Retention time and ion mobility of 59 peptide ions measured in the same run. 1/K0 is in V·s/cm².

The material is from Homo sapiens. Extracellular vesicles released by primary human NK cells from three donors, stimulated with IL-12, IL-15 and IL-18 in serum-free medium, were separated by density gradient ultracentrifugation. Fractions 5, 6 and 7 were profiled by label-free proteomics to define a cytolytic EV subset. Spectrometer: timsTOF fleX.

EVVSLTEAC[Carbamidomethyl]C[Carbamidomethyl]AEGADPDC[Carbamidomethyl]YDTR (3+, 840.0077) RT 27.8 min; 1/K0 = 1.006
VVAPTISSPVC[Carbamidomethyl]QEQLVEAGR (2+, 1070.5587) RT 31.5 min; 1/K0 = 1.200
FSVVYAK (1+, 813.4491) RT 16.5 min; 1/K0 = 1.175
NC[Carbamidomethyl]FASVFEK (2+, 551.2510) RT 24.6 min; 1/K0 = 0.859
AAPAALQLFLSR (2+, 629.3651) RT 43.3 min; 1/K0 = 0.986
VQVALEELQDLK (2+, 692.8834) RT 34.8 min; 1/K0 = 0.992
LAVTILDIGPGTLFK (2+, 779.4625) RT 56.4 min; 1/K0 = 1.051
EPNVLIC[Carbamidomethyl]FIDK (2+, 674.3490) RT 42.1 min; 1/K0 = 0.950
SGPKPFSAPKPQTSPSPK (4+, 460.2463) RT 10.4 min; 1/K0 = 0.860
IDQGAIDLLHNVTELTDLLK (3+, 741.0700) RT 60.4 min; 1/K0 = 1.006
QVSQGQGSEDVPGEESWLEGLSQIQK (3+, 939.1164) RT 44.2 min; 1/K0 = 1.117
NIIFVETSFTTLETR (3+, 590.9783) RT 46.4 min; 1/K0 = 0.911
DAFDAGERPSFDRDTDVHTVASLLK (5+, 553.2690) RT 33.5 min; 1/K0 = 0.906
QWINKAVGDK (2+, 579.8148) RT 11.0 min; 1/K0 = 0.891
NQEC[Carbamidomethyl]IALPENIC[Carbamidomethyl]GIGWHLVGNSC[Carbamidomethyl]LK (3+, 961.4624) RT 47.3 min; 1/K0 = 1.056
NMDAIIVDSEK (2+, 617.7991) RT 23.3 min; 1/K0 = 0.906
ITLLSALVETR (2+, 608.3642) RT 43.1 min; 1/K0 = 0.933
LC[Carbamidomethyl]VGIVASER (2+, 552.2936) RT 21.7 min; 1/K0 = 0.882
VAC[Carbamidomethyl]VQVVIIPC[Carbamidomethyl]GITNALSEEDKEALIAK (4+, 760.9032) RT 51.1 min; 1/K0 = 1.014
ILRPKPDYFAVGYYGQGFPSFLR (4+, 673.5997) RT 44.1 min; 1/K0 = 0.959
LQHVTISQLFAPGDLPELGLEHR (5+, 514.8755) RT 46.2 min; 1/K0 = 0.860
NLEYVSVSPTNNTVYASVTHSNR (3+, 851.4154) RT 29.3 min; 1/K0 = 0.956
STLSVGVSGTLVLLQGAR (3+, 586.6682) RT 45.7 min; 1/K0 = 0.931
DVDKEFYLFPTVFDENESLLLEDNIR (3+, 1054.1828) RT 59.9 min; 1/K0 = 1.094
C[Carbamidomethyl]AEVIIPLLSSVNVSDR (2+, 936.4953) RT 50.9 min; 1/K0 = 1.151
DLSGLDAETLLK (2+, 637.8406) RT 39.7 min; 1/K0 = 0.967
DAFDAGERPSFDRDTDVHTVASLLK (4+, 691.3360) RT 33.4 min; 1/K0 = 0.942
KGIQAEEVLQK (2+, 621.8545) RT 12.5 min; 1/K0 = 0.948
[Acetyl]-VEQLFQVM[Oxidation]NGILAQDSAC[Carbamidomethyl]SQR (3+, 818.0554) RT 31.5 min; 1/K0 = 0.958
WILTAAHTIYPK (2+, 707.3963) RT 28.1 min; 1/K0 = 1.032
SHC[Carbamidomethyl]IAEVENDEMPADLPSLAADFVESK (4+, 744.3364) RT 50.0 min; 1/K0 = 0.996
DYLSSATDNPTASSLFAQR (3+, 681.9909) RT 36.7 min; 1/K0 = 0.967
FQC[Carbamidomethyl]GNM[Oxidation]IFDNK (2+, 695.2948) RT 18.8 min; 1/K0 = 0.954
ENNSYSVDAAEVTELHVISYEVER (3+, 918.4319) RT 42.2 min; 1/K0 = 0.996
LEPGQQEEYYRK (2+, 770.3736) RT 10.2 min; 1/K0 = 1.003
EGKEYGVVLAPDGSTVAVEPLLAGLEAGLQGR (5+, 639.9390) RT 57.7 min; 1/K0 = 0.968
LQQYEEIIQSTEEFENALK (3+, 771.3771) RT 53.3 min; 1/K0 = 1.017
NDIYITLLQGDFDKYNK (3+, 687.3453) RT 42.3 min; 1/K0 = 0.909
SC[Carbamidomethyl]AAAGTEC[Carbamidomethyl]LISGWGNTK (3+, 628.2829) RT 29.4 min; 1/K0 = 0.885
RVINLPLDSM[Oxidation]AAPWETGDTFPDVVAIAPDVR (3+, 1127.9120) RT 54.7 min; 1/K0 = 1.150
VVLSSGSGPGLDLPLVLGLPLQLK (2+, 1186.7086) RT 62.4 min; 1/K0 = 1.272
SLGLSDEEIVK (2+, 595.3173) RT 25.5 min; 1/K0 = 0.909
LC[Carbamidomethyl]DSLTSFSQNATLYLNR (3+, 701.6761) RT 41.1 min; 1/K0 = 0.942
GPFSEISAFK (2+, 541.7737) RT 30.7 min; 1/K0 = 0.858
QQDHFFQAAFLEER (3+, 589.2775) RT 31.5 min; 1/K0 = 0.862
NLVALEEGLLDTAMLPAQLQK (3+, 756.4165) RT 46.4 min; 1/K0 = 1.065
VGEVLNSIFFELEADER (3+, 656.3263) RT 56.2 min; 1/K0 = 0.912
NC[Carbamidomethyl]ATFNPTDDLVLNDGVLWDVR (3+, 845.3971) RT 54.5 min; 1/K0 = 1.066
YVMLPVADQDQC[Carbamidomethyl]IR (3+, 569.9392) RT 30.6 min; 1/K0 = 0.853
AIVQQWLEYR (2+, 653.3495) RT 33.2 min; 1/K0 = 0.956
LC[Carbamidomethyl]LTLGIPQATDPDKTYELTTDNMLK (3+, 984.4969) RT 47.8 min; 1/K0 = 1.060
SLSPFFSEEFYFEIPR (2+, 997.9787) RT 57.1 min; 1/K0 = 1.179
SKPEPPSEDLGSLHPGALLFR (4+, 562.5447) RT 33.0 min; 1/K0 = 0.889
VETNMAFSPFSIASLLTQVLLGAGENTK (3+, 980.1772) RT 65.7 min; 1/K0 = 1.155
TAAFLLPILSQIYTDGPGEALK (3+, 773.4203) RT 62.0 min; 1/K0 = 1.009
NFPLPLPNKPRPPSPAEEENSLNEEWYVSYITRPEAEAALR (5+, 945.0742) RT 46.9 min; 1/K0 = 1.153
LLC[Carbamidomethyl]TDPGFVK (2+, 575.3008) RT 24.0 min; 1/K0 = 0.886
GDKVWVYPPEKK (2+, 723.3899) RT 12.1 min; 1/K0 = 1.015
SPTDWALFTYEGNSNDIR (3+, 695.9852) RT 41.7 min; 1/K0 = 0.920